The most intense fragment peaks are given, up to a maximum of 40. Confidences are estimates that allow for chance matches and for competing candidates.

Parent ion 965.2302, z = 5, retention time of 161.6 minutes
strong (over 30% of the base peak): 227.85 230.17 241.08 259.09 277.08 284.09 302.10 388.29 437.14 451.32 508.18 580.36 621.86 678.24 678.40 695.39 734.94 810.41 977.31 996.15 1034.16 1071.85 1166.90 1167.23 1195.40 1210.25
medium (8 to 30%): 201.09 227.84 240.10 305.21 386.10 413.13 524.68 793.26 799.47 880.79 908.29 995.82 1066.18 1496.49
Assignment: M[Oxidation]ESEGGADDSAEEGDLLDDDDNEDRGDDQLELIK[TMTpro]DDEK[TMTpro]
Assignment confidence: confident
Next best: nothing close
Elemental formula: C181[13C]14H307N47[15N]4O88S
Measured neutral mass: 4821.115 Da
Order not fixed by the main ion series: M1-E2, S3-A7, S10-E12, G14-D15, N22-L30
Peak assignments: 1034.16 y21^3, 1071.85 y22^3, 451.32 y1, 1167.23 y25^3 isotope, 996.15 y20^3 isotope, 580.36 y2, 621.86 y5^2, 241.08 EE-H2O internal, 259.09 EE internal, 977.31 b10-H2O, 810.41 y4, 277.08 b2, 678.40 y6^2, 734.94 y7^2, 695.39 y3, 302.10 ADD internal, 1195.40 b12, 1166.90 y25^3, 678.24 b7, 1496.49 b15, 995.82 y20^3, 799.47 y8^2, 305.21 cleaved tag, 880.79 y17^3, 201.09 AE internal, 793.26 b8, 908.29 b9

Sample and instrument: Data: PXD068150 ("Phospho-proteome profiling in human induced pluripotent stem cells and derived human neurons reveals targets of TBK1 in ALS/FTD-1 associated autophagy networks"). The biological source of the sample is Homo sapiens. Sample conditions: method: TMTpro 18-plex, Orbitrap HCD MS2. The enzyme used for digestion was trypsin. Fragmentation method: HCD.